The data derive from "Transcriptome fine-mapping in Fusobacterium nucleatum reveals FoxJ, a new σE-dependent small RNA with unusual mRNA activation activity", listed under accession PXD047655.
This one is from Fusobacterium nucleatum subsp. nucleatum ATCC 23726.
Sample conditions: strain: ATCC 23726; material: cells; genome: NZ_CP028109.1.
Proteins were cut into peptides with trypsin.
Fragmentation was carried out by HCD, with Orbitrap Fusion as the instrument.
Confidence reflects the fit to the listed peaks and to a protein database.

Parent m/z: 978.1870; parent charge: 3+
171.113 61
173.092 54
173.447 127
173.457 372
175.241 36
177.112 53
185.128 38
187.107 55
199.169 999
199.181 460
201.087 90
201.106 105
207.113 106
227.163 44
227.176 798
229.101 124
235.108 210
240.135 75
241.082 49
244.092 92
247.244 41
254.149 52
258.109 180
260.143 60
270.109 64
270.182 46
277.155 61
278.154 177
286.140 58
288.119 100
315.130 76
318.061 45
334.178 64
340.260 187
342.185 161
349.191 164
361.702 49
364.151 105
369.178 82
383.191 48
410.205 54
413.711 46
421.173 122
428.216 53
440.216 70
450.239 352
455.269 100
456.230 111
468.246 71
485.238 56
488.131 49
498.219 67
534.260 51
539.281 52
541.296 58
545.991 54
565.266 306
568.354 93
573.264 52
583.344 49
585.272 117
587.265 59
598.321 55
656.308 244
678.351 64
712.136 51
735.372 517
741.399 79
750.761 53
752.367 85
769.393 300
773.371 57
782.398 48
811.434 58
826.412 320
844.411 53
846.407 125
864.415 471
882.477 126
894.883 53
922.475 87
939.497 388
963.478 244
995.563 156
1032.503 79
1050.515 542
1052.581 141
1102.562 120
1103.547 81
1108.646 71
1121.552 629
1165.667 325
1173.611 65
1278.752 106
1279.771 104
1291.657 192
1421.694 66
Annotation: 278.154 = y2; 349.191 = y3; 450.239 = y4; 565.266 = y5; 678.351 = y6; 735.372 = y7; 864.415 = y8; 963.478 = y9; 1050.515 = y10; 1121.552 = y11; 1291.657 = y13; 227.176 = b2; 340.260 = b3; 568.354 = b5; 995.563 = b9; 1108.646 = b10; 1165.667 = b11; 1278.752 = b12; 260.143 = y2-H2O; 846.407 = y8-H2O; 1032.503 = y10-H2O; 1103.547 = y11-H2O; 199.181 = a2; 171.113 = internal IG; 173.092 = internal TA; 185.128 = internal AI; 187.107 = internal SV; 201.087 = internal EA; 201.106 = internal PM-CO; 207.113 = internal YA-CO; 229.101 = internal PM; 235.108 = internal YA; 244.092 = internal NE; 258.109 = internal AEG; 270.109 = internal DTA-H2O; 277.155 = internal IY; 286.140 = internal VEG; 288.119 = internal DTA; 315.130 = internal NEA; 334.178 = internal GIY; 342.185 = internal IPM; 364.151 = internal YAE; 421.173 = internal YAEG; 428.216 = internal INEA; 455.269 = internal LIPM; 456.230 = internal PMIN; 585.272 = internal PMINE; 656.308 = internal PMINEA
Candidate: ILIPMINEAIGIYAEGIASVEGIDTAMK - 0.99
Mods: none
Matched intensity: 63%
Backbone bonds with an ion: 18 of 27
Source protein: 3-hydroxyacyl-CoA dehydrogenase, NAD binding domain protein (hbd, D5RAC0)